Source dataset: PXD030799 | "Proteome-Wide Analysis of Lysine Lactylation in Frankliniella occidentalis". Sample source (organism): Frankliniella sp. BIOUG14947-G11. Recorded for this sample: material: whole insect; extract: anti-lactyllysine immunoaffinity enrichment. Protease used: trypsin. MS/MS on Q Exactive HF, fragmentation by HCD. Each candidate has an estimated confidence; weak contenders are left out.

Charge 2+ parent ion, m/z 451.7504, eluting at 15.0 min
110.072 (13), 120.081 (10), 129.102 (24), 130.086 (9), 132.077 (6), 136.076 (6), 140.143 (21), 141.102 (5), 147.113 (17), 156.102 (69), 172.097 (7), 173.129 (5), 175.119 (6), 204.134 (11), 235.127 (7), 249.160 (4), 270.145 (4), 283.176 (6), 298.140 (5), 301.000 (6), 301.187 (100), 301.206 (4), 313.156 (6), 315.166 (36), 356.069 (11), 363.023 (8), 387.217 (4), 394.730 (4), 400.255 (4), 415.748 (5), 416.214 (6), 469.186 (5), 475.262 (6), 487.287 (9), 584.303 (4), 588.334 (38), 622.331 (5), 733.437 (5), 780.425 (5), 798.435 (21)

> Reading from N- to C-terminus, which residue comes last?
K, lysine.

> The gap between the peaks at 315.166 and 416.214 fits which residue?
Spacing 101.048 -> threonine (T), residue mass 101.048.

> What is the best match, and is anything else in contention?
NK[Lactyl]TSVPGK, good, 90%

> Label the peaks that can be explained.
y3 at 301.187, y6 at 588.334, b2 at 315.166, y1-H2O at 129.102, y1 at 147.113, y2 at 204.134, y1-NH3 at 130.086, y5 at 487.287, b3 at 416.214, y3-H2O at 283.176, b2-NH3 at 298.140, b5-H2O at 584.303, y7++ at 394.730, y4 at 400.255